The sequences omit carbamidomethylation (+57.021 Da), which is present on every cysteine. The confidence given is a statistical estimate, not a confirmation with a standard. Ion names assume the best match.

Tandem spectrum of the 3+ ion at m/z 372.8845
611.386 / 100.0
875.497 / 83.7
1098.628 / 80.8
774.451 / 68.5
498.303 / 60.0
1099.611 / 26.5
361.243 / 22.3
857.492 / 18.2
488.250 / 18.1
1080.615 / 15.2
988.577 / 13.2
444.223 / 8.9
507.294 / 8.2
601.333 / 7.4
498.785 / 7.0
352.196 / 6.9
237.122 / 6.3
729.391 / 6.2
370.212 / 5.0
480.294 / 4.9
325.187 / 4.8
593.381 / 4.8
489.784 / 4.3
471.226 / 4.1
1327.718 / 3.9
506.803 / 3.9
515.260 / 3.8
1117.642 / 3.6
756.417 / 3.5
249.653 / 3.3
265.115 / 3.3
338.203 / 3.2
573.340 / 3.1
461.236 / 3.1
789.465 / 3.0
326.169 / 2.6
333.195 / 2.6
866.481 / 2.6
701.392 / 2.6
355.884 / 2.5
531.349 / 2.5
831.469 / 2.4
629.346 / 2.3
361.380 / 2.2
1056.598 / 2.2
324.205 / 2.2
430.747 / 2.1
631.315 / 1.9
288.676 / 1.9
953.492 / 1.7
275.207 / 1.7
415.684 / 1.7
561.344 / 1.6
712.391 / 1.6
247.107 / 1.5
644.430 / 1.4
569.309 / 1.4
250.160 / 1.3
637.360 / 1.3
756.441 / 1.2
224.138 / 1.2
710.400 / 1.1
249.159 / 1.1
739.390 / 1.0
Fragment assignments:
m/z 611.386: y4
m/z 875.497: y6
m/z 774.451: y5
m/z 498.303: y3
m/z 361.243: y2
m/z 857.492: y6-H2O
m/z 488.250: b4-H2O
m/z 988.577: y7
m/z 601.333: b5-H2O
m/z 352.196: HK[+86.0368] internal
m/z 237.122: TY-CO internal
m/z 480.294: y3-H2O
m/z 325.187: b3-H2O
m/z 515.260: TYIH internal
m/z 249.653: y3²⁺
m/z 265.115: TY internal
m/z 326.169: b3-NH3
m/z 324.205: HK[+86.0368]-CO internal
m/z 247.107: TY-H2O internal
m/z 224.138: b2-H2O
Call: QLTYIHK[+86.0368]K
Certainty: probable
Modified residues: hydroxyisobutyrylation on K7
Precursor mass error: -2.0 ppm
Backbone bonds with an ion: 6 of 7
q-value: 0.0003
From protein: Peroxisomal carnitine O-octanoyltransferase (Crot, Q9DC50)
Protein positions: 220-227
Organism: Mus musculus
Measured neutral mass: 1115.632 Da
Residues the ladder does not order: K7-K8

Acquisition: Origin (species): Mus musculus. The study asks whether protein lactylation drives the transition from acute kidney injury to chronic kidney disease in mice. Severe and moderate ischemic AKI models (35 or 25 min bilateral renal ischemia) were compared, and the lactylome of kidney tissue was profiled over time after injury. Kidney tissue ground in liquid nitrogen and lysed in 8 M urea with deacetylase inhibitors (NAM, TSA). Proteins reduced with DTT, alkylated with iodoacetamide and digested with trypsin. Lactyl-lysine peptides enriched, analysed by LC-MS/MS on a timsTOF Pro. Sample conditions: material: kidney. Peptides were generated by digestion with trypsin. MS used: timsTOF Pro. Fragments with a clear isotope pattern were recalculated as singly charged ions.